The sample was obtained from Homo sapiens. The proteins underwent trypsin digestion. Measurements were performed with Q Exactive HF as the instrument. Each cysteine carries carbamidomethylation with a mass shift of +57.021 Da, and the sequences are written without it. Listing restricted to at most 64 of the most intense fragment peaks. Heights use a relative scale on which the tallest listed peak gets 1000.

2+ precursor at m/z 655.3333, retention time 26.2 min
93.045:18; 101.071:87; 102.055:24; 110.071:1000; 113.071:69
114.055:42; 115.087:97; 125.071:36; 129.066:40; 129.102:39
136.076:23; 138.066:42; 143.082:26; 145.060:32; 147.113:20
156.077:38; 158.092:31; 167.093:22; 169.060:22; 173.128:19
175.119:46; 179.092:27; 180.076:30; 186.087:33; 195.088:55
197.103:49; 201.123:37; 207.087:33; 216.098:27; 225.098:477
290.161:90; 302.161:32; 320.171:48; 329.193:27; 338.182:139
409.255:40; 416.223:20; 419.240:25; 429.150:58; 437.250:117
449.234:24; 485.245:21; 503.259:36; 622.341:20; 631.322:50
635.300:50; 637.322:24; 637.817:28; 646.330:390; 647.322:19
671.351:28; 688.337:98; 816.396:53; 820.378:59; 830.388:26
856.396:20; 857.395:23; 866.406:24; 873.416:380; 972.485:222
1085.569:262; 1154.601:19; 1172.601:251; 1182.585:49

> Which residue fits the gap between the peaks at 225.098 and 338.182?
The gap amounts to 113.084; the matching residue is leucine or isoleucine (L/I) at residue mass 113.084.

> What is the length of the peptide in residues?
13 residues.

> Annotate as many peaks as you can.
175.12 is y1+, 329.19 is y3+, 416.22 is y4+, 503.26 is y5+, 688.34 is y7+, 816.40 is y8+, 873.42 is y9+, 972.49 is y10+, 1085.57 is y11+, 1172.60 is y12+, 225.10 is b2+, 338.18 is b3+, 437.25 is b4+, 158.09 is y1-NH3+, 485.25 is y5-H2O+, 856.40 is y9-NH3+, 1154.60 is y12-H2O+, 207.09 is b2-H2O+, 320.17 is b3-H2O+, 419.24 is b4-H2O+, 197.10 is a2+, 409.26 is a4+, 646.33 is precursor-H2O++, 145.06 is int(SG), 173.13 is int(SL-CO), 186.09 is int(GQ), 201.12 is int(SL), 216.10 is int(QS), 101.07 is Imm-Q, 110.07 is Imm-H

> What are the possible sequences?
HSLVGQGQSSGPR (confidence 0.99)

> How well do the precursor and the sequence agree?
The theoretical m/z is 655.3340, which gives an error of -1.1 ppm.